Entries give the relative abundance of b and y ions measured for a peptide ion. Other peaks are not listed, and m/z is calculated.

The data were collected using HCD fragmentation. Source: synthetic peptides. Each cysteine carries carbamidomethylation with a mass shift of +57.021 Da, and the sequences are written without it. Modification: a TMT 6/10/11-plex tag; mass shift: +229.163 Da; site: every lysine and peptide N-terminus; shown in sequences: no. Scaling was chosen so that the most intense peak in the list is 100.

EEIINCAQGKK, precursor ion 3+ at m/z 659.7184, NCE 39
359.2128 / 52 <b1>
367.2704 / 3 <y2++>
376.2757 / 41 <y1>
395.7812 / 14 <y3++>
459.8105 / 12 <y4++>
488.2554 / 100 <b2>
495.3290 / 11 <y5++>
575.3444 / 10 <y6++>
601.3395 / 73 <b3>
632.3658 / 15 <y7++>
688.9078 / 19 <y8++>
714.4235 / 38 <b4>
733.5336 / 5 <y2>
745.4499 / 10 <y9++>
790.5551 / 22 <y3>
801.4397 / 8 <b10++>
809.9712 / 9 <y10++>
828.4664 / 18 <b5>
918.6136 / 11 <y4>
988.4971 / 8 <b6>
1059.5342 / 5 <b7>
1149.6814 / 5 <y6>
1187.5928 / 4 <b8>
1244.6143 / 2 <b9>
1263.7244 / 8 <y7>
1376.8085 / 3 <y8>

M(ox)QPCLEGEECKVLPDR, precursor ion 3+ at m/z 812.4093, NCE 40
175.1190 / 100 <y1>
290.1459 / 3 <y2>
377.2056 / 13 <b1>
387.1987 / 38 <y3>
478.8082 / 4 <y6++>
500.2827 / 19 <y4>
505.2642 / 14 <b2>
558.8235 / 12 <y7++>
599.3511 / 11 <y5>
623.3448 / 11 <y8++>
687.8661 / 2 <y9++>
716.3768 / 19 <y10++>
762.3476 / 5 <b4>
837.4401 / 7 <y12++>
875.4316 / 3 <b5>
917.4554 / 8 <y13++>
918.9384 / 3 <b11++>
965.9818 / 30 <y14++>
1004.4742 / 2 <b6>
1030.0111 / 3 <y15++>
1073.5410 / 1 <b14++>
1116.6396 / 6 <y7>
1245.6823 / 5 <y8>
1374.7249 / 2 <y9>
1431.7463 / 13 <y10>
1560.7889 / 8 <y11>
1673.8730 / 3 <y12>
1833.9037 / 2 <y13>
1930.9564 / 2 <y14>

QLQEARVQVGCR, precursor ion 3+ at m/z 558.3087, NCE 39
175.1190 / 65 <y1>
358.2288 / 30 <b1>
392.1711 / 18 <y3>
437.7374 / 3 <y7++>
471.3128 / 23 <b2>
473.2560 / 100 <y8++>
478.2798 / 17 <b6++>
491.2395 / 18 <y4>
527.8140 / 3 <b7++>
537.7773 / 3 <y9++>
591.8433 / 28 <b8++>
599.3714 / 25 <b3>
601.8066 / 9 <y10++>
619.2980 / 20 <y5>
641.3774 / 8 <b9++>
658.3486 / 20 <y11++>
669.8882 / 16 <b10++>
718.3665 / 25 <y6>
728.4140 / 35 <b4>
749.9035 / 23 <b11++>
799.4511 / 6 <b5>

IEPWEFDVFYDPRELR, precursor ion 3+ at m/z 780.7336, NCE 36
175.1190 / 8 <y1>
288.2030 / 14 <y2>
335.7034 / 100 <y5++>
343.2543 / 7 <b1>
417.2456 / 2 <y3>
472.2969 / 17 <b2>
569.3496 / 3 <b3>
597.8170 / 8 <y9++>
670.3995 / 16 <y5>
728.8646 / 1 <y11++>
755.4290 / 7 <b4>
884.4716 / 9 <b5>
934.9520 / 3 <y14++>
948.4897 / 1 <y7>
1026.9989 / 2 <b14++>
1031.5399 / 2 <b6>
1095.5582 / 1 <y8>
1146.5669 / 13 <b7>
1194.6266 / 1 <y9>
1245.6353 / 3 <b8>
1392.7037 / 1 <b9>
1670.7939 / 7 <b11>

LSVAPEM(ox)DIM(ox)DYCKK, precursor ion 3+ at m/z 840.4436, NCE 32
343.2543 / 34 <b1>
367.2704 / 3 <y2++>
376.2757 / 24 <y1>
430.2863 / 26 <b2>
447.2858 / 7 <y3++>
528.8174 / 100 <y4++>
586.3309 / 13 <y5++>
600.3918 / 88 <b4>
659.8486 / 7 <y6++>
697.4446 / 1 <b5>
716.3906 / 28 <y7++>
733.5336 / 5 <y2>
773.9041 / 4 <y8++>
826.4872 / 14 <b6>
847.4218 / 2 <y9++>
893.5643 / 11 <y3>
960.4695 / 13 <y11++>
973.5226 / 3 <b7>
995.9880 / 7 <y12++>
1045.5222 / 2 <y13++>
1056.6276 / 10 <y4>
1072.5276 / 2 <b14++>
1088.5496 / 13 <b8>
1089.0383 / 6 <y14++>
1171.6545 / 8 <y5>
1201.6335 / 3 <b9>
1318.6899 / 3 <y6>
1463.6959 / 3 <b11>

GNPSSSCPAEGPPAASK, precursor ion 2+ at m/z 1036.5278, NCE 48
287.1917 / 61 <b1>
376.2757 / 28 <y1>
401.2346 / 100 <b2>
463.3078 / 34 <y2>
498.2874 / 16 <b3>
534.3448 / 26 <y3>
585.3194 / 26 <b4>
605.3820 / 7 <y4>
672.3514 / 18 <b5>
702.4348 / 22 <y5>
759.3834 / 17 <b6>
799.4875 / 21 <y6>
856.5090 / 14 <y7>
919.4141 / 14 <b7>
1216.5465 / 3 <b10>
1273.5680 / 2 <b11>

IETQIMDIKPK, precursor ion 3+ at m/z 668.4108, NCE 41
343.2543 / 23 <b1>
376.2757 / 35 <y1>
415.7968 / 6 <y3++>
473.3285 / 100 <y2>
529.8524 / 3 <y5++>
573.3445 / 15 <b3>
595.3726 / 4 <y6++>
651.9146 / 4 <y7++>
701.4031 / 34 <b4>
765.9519 / 10 <b9++>
766.4677 / 10 <y9++>
814.4872 / 18 <b5>
830.9890 / 5 <y10++>
943.6705 / 5 <y4>
945.5276 / 6 <b6>
1058.6974 / 4 <y5>
1060.5546 / 40 <b7>
1173.6387 / 8 <b8>
1189.7379 / 7 <y6>
1302.8219 / 2 <y7>

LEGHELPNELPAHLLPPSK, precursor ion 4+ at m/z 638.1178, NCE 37
280.6839 / 21 <y3++>
329.2103 / 65 <y4++>
333.6923 / 36 <b4++>
343.2543 / 2 <b1>
376.2757 / 11 <y1>
398.2136 / 71 <b5++>
454.7556 / 24 <b6++>
463.3078 / 13 <y2>
472.2969 / 5 <b2>
503.2820 / 3 <b7++>
529.3184 / 12 <b3>
556.2965 / 14 <b13+++>
560.3605 / 46 <y3>
593.9912 / 2 <b14+++>
594.8687 / 1 <y9++>
624.8247 / 31 <b9++>
657.4133 / 100 <y4>
666.3773 / 11 <b4>
681.3668 / 32 <b10++>
729.8931 / 7 <b11++>
765.4117 / 18 <b12++>
770.4974 / 11 <y5>
795.4199 / 14 <b5>
821.4799 / 5 <y13++>
833.9412 / 6 <b13++>
883.5814 / 1 <y6>
890.4832 / 2 <b14++>
908.5039 / 19 <b6>
1248.6422 / 1 <b9>
1361.7262 / 3 <b10>

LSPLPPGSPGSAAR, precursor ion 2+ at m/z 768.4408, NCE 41
175.1190 / 45 <y1>
246.1561 / 6 <y2>
317.1932 / 6 <y3>
343.2543 / 97 <b1>
400.2065 / 8 <y9++>
404.2252 / 4 <y4>
430.2863 / 100 <b2>
448.7329 / 17 <y10++>
461.2467 / 3 <y5>
527.3391 / 13 <b3>
558.2994 / 39 <y6>
640.4232 / 66 <b4>
645.3315 / 9 <y7>
702.3529 / 14 <y8>
737.4759 / 2 <b5>
799.4057 / 44 <y9>
891.5501 / 4 <b7>
896.4584 / 97 <y10>
978.5822 / 6 <b8>
1009.5425 / 10 <y11>
1106.5953 / 52 <y12>
1193.6273 / 33 <y13>

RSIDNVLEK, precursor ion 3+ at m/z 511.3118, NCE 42
193.6393 / 6 <b1++>
237.1553 / 13 <b2++>
293.6974 / 3 <b3++>
351.2108 / 100 <b4++>
376.2757 / 46 <y1>
386.2713 / 3 <b1>
408.2323 / 50 <b5++>
457.7665 / 13 <b6++>
473.3033 / 3 <b2>
514.3085 / 5 <b7++>
578.8298 / 3 <b8++>
586.3874 / 3 <b3>
618.4024 / 39 <y3>
701.4144 / 15 <b4>
717.4708 / 5 <y4>
815.4573 / 18 <b5>
831.5137 / 7 <y5>
914.5257 / 4 <b6>
1027.6097 / 1 <b7>

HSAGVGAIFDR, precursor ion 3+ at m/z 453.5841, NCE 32
175.1190 / 29 <y1>
184.1182 / 4 <b1++>
227.6342 / 14 <b2++>
263.1528 / 8 <b3++>
275.6528 / 2 <y4++>
290.1459 / 5 <y2>
291.6635 / 31 <b4++>
341.1977 / 4 <b5++>
367.2291 / 21 <b1>
369.7084 / 19 <b6++>
405.2270 / 2 <b7++>
437.2143 / 41 <y3>
454.2611 / 32 <b2>
525.2983 / 18 <b3>
550.2984 / 30 <y4>
582.3197 / 84 <b4>
621.3355 / 16 <y5>
678.3569 / 100 <y6>
681.3881 / 8 <b5>
738.4096 / 11 <b6>
777.4254 / 6 <y7>
809.4467 / 8 <b7>
834.4468 / 18 <y8>

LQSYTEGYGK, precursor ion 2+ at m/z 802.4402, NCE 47
343.2543 / 100 <b1>
376.2757 / 19 <y1>
433.2972 / 28 <y2>
471.3128 / 76 <b2>
558.3448 / 38 <b3>
596.3605 / 10 <y3>
653.3820 / 14 <y4>
721.4082 / 11 <b4>
782.4246 / 5 <y5>
822.4559 / 7 <b5>
883.4723 / 2 <y6>
951.4985 / 4 <b6>

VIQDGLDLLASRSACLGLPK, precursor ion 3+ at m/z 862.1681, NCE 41
329.2386 / 60 <b1>
376.2757 / 18 <y1>
442.3227 / 25 <b2>
473.3285 / 100 <y2>
570.3813 / 11 <b3>
586.4125 / 5 <y3>
615.8632 / 2 <y9++>
643.4340 / 12 <y4>
659.3792 / 2 <y10++>
685.4082 / 25 <b4>
742.4297 / 11 <b5>
751.4398 / 1 <y12++>
755.9432 / 1 <b12++>
756.5181 / 4 <y5>
807.9818 / 18 <y13++>
855.5137 / 4 <b6>
865.4952 / 2 <y14++>
914.9930 / 2 <b15++>
916.5488 / 3 <y6>
950.5480 / 9 <y16++>
970.5406 / 27 <b7>
971.5351 / 10 <b16++>
987.5859 / 2 <y7>
1000.0458 / 6 <b17++>
1008.0615 / 2 <y17++>
1056.5879 / 1 <b18++>
1072.0908 / 1 <y18++>
1074.6179 / 2 <y8>
1083.6248 / 8 <b8>
1128.6328 / 3 <y19++>
1196.7089 / 4 <b9>
1267.7460 / 2 <b10>